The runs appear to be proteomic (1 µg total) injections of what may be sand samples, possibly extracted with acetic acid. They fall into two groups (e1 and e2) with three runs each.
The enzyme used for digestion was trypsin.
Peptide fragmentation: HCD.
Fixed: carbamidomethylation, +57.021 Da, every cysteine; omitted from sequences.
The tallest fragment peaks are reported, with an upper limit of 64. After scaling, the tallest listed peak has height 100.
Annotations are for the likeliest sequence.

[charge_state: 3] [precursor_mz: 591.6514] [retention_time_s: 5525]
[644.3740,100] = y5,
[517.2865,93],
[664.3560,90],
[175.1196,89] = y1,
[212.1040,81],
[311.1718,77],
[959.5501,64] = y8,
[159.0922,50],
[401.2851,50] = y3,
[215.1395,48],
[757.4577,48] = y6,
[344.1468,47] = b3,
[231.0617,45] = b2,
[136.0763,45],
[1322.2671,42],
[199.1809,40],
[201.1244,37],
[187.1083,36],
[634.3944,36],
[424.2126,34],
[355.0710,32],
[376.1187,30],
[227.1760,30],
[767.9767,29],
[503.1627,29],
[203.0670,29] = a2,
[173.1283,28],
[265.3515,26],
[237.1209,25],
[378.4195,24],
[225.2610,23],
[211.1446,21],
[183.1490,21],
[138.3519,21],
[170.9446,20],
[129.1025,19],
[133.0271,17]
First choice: DDLIGTAQTTLNELLR
Estimated confidence: fairly confident
Mods: none
Theoretical neutral mass: 1771.9316 Da
Precursor error: +0.4 ppm
Cleavages seen: 7 of 15
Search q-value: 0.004
Order not shown by the fragments: I4-Q8, N12-E13